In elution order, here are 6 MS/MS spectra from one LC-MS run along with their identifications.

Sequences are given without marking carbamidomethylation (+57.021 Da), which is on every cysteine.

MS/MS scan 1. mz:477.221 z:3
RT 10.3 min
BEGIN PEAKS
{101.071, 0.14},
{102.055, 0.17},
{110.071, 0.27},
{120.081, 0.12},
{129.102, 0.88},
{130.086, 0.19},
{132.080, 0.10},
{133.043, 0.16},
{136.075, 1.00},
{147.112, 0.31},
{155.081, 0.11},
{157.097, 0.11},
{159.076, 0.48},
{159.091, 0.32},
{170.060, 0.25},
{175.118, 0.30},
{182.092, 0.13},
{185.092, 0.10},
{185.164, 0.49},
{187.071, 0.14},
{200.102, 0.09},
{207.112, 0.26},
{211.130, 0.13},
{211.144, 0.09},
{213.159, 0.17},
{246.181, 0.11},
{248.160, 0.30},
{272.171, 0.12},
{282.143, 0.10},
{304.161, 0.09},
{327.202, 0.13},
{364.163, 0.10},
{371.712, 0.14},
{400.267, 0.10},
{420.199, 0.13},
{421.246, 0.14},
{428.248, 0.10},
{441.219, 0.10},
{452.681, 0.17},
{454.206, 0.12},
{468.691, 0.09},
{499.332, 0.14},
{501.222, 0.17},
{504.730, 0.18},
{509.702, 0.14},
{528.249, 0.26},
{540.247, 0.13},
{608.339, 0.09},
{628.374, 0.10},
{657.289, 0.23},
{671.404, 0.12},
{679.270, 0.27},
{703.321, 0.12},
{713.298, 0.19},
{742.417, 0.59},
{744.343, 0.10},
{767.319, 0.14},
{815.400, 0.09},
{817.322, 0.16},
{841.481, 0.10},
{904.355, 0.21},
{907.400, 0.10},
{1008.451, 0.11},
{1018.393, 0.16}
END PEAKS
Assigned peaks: 175.12 -> y1 +R; 304.16 -> y2 +E; 441.22 -> y3 +H; 528.25 -> y4 +S; 657.29 -> y5 +E; 817.32 -> y6 +C; 904.36 -> y7 +S; 452.68 -> y7++; 1018.39 -> y8 +N; 509.70 -> y8++; 200.10 -> b2 +QA; 182.09 -> b2-H2O; 282.14 -> b3-NH3; 101.07 -> a1; 327.20 -> int VIN; 102.06 -> Imm-E; 110.07 -> Imm-H; 133.04 -> Imm-C(cam)
Interpretation: QAVINSCESHER 0.99
Explained intensity: 24%; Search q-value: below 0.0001; Protein: Uncharacterized protein LOC116290940 isoform X2 (LOC116290940, A0A6P8HMQ2)
Likely interfering peptide: DAYATYDKHGCK (3+, m/z 476.88): 147.11 -> y1; 187.07 -> b2; 364.16 -> y3; 501.22 -> y4; 744.34 -> y6; 907.40 -> y7; 1008.45 -> y8

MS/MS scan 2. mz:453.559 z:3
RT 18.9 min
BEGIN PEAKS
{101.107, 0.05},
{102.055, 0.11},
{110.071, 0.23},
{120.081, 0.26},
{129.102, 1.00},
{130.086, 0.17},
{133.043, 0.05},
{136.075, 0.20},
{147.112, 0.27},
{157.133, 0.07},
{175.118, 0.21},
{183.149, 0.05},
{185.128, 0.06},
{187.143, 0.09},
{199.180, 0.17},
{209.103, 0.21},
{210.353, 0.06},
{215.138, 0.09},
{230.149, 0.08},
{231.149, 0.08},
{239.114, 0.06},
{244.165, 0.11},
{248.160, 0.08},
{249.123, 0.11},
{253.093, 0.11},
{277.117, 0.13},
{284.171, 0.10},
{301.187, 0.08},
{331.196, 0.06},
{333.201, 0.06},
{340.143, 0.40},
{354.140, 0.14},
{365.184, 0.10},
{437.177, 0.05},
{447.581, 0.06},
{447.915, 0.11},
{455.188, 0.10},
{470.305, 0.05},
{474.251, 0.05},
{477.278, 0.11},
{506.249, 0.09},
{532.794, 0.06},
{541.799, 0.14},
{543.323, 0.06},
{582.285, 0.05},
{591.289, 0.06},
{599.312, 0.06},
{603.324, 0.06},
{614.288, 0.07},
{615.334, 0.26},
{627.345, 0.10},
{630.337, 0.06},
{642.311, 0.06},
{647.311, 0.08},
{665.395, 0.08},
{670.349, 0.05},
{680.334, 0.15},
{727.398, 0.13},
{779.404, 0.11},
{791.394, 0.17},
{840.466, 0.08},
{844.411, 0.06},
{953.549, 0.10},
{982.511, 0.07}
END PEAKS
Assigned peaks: 147.11 -> y1 +K; 365.18 -> y3 +AM[+15.9949]; 791.39 -> y7; 215.14 -> b2 +IT; 129.10 -> y1-H2O; 130.09 -> y1-NH3; 230.15 -> y2-CH4SO; 277.12 -> y2-NH3; 301.19 -> y3-CH4SO; 727.40 -> y7-CH4SO; 506.25 -> y9-H2O++; 614.29 -> y11-H2O++; 647.31 -> b6-H2O; 187.14 -> a2; 101.11 -> Imm-K; 102.06 -> Imm-E; 110.07 -> Imm-H
Interpretation: ITDHTPSELAM[+15.9949]K 0.90
Explained intensity: 38%; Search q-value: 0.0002; Protein: Fructose-bisphosphate aldolase (LOC116288771, A0A6P8H7K2)

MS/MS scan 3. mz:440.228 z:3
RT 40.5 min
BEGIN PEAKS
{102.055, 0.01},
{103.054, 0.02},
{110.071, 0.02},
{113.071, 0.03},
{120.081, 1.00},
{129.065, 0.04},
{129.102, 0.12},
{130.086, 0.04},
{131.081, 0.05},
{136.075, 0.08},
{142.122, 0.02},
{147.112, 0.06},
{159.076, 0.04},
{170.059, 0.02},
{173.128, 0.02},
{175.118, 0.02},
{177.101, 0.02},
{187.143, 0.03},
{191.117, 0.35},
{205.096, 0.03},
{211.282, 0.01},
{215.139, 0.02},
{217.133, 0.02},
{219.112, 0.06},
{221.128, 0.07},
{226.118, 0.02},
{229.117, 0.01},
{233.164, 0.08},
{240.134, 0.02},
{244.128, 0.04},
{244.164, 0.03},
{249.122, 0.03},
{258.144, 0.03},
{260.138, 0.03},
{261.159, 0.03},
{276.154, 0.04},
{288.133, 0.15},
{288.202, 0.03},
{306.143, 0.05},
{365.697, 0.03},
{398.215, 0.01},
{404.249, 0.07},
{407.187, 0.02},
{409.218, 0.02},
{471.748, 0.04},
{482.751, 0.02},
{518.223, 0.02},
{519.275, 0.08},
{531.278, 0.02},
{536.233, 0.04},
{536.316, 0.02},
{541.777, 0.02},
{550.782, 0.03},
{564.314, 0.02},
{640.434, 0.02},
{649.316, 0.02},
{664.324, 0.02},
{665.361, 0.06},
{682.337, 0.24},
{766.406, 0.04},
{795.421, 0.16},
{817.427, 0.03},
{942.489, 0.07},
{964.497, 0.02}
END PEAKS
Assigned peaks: 147.11 -> y1 +K; 276.15 -> y2 +E; 404.25 -> y3 +K; 519.28 -> y4 +D; 260.14 -> y4++; 682.34 -> y5 +Y; 795.42 -> y6 +L; 398.22 -> y6++; 942.49 -> y7 +F; 471.75 -> y7++; 550.78 -> y9++ +GT; 219.11 -> b2 +AF; 129.10 -> y1-H2O; 130.09 -> y1-NH3; 258.14 -> y2-H2O; 664.32 -> y5-H2O; 541.78 -> y9-H2O++; 191.12 -> a2; 131.08 -> int GT-CO; 159.08 -> int GT; 177.10 -> int FG-CO; 205.10 -> int FG; 221.13 -> int TF-CO; 233.16 -> int FL-CO; 244.13 -> int DK; 249.12 -> int TF; 261.16 -> int FL; 288.13 -> int FGT-H2O; 306.14 -> int FGT; 407.19 -> int YDK; 536.23 -> int YDKE; 102.06 -> Imm-E; 120.08 -> Imm-F; 136.08 -> Imm-Y
Interpretation: AFGTFLYDKEK 0.99
Explained intensity: 83%; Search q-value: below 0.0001; Protein: Sodium/potassium-transporting ATPase subunit beta-1-like (LOC116291650, A0A6P8HFV6)

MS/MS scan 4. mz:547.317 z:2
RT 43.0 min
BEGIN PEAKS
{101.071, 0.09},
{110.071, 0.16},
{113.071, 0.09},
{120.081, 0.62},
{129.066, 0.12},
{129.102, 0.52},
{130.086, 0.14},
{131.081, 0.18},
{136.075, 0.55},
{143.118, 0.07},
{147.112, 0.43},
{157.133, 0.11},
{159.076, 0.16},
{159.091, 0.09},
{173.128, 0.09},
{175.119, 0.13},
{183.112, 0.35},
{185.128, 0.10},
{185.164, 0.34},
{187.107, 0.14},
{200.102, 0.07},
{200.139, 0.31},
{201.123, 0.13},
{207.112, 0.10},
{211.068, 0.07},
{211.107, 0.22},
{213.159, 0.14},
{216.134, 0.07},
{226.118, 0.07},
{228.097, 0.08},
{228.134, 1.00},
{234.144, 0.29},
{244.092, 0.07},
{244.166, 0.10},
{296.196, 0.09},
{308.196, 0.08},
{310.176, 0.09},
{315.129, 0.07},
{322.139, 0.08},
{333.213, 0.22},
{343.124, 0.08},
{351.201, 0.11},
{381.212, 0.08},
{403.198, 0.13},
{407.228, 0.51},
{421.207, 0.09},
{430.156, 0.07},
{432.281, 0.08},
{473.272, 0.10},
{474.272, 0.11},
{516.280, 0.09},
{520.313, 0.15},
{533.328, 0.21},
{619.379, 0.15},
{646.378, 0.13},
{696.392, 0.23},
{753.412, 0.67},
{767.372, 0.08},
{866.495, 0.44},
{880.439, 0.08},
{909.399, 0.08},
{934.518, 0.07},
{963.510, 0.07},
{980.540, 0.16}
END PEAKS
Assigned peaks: 147.11 -> y1 +K; 234.14 -> y2 +S; 333.21 -> y3 +V; 432.28 -> y4 +V; 533.33 -> y5 +T; 696.39 -> y6 +Y; 753.41 -> y7 +G; 866.50 -> y8 +L; 980.54 -> y9 +N; 228.13 -> b2 +LN; 129.10 -> y1-H2O; 130.09 -> y1-NH3; 216.13 -> y2-H2O; 963.51 -> y9-NH3; 211.11 -> b2-NH3; 381.21 -> b4-NH3; 200.14 -> a2; 173.13 -> int TV-CO; 183.11 -> int TV-H2O; 187.11 -> int VS; 201.12 -> int TV; 322.14 -> int GYT; 421.21 -> int GYTV; 136.08 -> Imm-Y
Interpretation: LNLGYTVVSK 0.99
Explained intensity: 55%; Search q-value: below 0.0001; Protein: Probable glutamine--tRNA ligase (LOC116306845, A0A6P8J047)

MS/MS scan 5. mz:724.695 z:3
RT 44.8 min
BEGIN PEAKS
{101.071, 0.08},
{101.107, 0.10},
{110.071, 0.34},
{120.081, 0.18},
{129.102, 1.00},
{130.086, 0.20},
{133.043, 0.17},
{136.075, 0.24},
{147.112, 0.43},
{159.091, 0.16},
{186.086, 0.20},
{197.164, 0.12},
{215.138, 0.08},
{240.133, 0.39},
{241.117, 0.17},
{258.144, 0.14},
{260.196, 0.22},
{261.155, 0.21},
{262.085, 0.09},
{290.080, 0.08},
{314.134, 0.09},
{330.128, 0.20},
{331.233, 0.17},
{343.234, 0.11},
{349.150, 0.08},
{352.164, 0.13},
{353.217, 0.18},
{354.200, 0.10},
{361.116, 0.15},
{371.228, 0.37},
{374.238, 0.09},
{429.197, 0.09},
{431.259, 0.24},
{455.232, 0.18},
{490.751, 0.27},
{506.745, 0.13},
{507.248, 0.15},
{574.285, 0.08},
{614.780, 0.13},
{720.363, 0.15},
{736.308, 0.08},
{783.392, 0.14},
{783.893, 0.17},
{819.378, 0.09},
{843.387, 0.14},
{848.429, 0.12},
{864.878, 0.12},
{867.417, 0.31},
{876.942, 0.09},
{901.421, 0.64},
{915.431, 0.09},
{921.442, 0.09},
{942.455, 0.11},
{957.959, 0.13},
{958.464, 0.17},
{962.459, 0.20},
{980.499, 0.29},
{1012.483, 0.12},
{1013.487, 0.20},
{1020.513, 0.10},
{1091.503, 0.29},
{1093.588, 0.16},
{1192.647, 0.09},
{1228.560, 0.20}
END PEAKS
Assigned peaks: 147.11 -> y1 +K; 260.20 -> y2 +I; 331.23 -> y3 +A; 962.46 -> y8; 1091.50 -> y9 +E; 1228.56 -> y10 +H; 614.78 -> y10++; 901.42 -> y15++; 957.96 -> y16++ +I; 258.14 -> b2 +KE; 371.23 -> b3 +I; 864.88 -> b14++; 1013.49 -> b17++ +IAI; 129.10 -> y1-H2O; 130.09 -> y1-NH3; 240.13 -> b2-H2O; 241.12 -> b2-NH3; 353.22 -> b3-H2O; 354.20 -> b3-NH3; 101.11 -> a1; 343.23 -> a3; 314.13 -> int PSE; 574.29 -> int PSEFL; 101.07 -> Imm-Q; 110.07 -> Imm-H; 120.08 -> Imm-F; 133.04 -> Imm-C(cam); 958.46 -> y16++ isotope
Interpretation: KEIPSEFLHEDDQCIAIK 0.99
Explained intensity: 56%; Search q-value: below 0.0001; Protein: Histidine triad nucleotide-binding protein 1-like (LOC116301312, A0A6P8IH83)

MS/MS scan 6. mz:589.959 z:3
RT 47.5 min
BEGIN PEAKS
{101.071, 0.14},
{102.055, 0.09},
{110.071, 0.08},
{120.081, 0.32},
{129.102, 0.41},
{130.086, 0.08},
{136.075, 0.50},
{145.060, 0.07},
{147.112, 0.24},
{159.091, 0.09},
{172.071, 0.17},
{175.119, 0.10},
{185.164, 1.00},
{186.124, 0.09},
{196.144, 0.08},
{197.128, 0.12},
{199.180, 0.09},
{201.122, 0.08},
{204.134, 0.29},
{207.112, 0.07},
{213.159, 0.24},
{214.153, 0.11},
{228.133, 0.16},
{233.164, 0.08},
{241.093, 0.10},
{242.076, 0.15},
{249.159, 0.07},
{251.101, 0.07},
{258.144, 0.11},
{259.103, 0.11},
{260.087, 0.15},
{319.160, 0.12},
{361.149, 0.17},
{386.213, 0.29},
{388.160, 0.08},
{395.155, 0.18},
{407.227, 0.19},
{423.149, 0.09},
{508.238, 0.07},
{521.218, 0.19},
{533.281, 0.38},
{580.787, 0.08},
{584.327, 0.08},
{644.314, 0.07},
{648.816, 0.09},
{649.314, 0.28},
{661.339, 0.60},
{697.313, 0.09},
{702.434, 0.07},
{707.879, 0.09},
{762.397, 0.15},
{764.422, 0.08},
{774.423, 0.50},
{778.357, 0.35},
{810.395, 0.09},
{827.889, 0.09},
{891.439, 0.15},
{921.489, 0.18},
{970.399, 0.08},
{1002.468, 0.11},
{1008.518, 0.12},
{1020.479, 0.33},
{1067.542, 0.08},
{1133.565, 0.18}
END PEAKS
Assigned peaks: 147.11 -> y1 +K; 204.13 -> y2 +G; 319.16 -> y3 +D; 521.22 -> y5 +SD; 649.31 -> y6 +K; 762.40 -> y7 +I; 891.44 -> y8 +E; 1020.48 -> y9 +E; 1133.57 -> y10 +L; 648.82 -> y11++ +Y; 778.36 -> y14++ +GSD; 827.89 -> y15++ +V; 213.16 -> b2 +IV; 129.10 -> y1-H2O; 130.09 -> y1-NH3; 186.12 -> y2-H2O; 1002.47 -> y9-H2O; 185.16 -> a2; 242.08 -> int GSD-H2O; 260.09 -> int GSD; 423.15 -> int GSDY; 102.06 -> Imm-E; 136.08 -> Imm-Y
Interpretation: IVGSDYLEEIKSDDGK 0.99
Explained intensity: 48%; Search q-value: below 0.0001; Protein: Zinc finger RNA-binding protein-like (LOC116290562, A0A6P8HAJ9)

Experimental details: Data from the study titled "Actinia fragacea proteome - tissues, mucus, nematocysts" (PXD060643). Source species: Actinia fragacea. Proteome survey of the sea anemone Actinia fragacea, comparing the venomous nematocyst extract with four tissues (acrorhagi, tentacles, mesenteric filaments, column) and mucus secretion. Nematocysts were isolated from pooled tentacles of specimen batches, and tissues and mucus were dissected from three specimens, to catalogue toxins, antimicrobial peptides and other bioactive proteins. Recorded for this sample: material: nematocysts; extract: SDT buffer protein extract, trypsin digest. Digestion was done with trypsin. The data come from Q Exactive HF.